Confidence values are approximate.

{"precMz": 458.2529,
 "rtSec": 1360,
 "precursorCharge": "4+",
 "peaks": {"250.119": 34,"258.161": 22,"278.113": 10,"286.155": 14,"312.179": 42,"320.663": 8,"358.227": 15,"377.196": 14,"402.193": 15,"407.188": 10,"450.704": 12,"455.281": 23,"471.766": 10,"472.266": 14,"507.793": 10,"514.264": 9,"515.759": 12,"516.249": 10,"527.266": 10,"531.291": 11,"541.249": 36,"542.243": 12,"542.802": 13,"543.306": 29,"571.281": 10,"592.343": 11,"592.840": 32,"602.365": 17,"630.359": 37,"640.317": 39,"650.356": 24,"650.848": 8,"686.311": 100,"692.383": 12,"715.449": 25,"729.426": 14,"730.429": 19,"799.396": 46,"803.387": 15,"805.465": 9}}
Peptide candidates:
  VPAQMPPEAPPELVAKR | 0.60
  other | 0.40
Precursor neutral mass: 1828.982 Da
Labelled peaks:
358.227,y6++
455.281,y8++
527.266,b5
715.449,y6
Likely interfering peptide: LREDGDLLNYVNDHR, 4+, precursor 457.98. Ions: y2 312.179, b4 514.264, y4 541.249, b5 571.281, y5 640.317, b6 686.311, b7 799.396

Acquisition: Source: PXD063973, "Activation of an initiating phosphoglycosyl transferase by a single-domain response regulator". Organism of origin: Myxococcus xanthus DK 1622. Sample details: strain: DK1622 background; material: cells. For digestion, trypsin was used. Acquisition details: instrument Orbitrap Exploris 480, fragmentation HCD.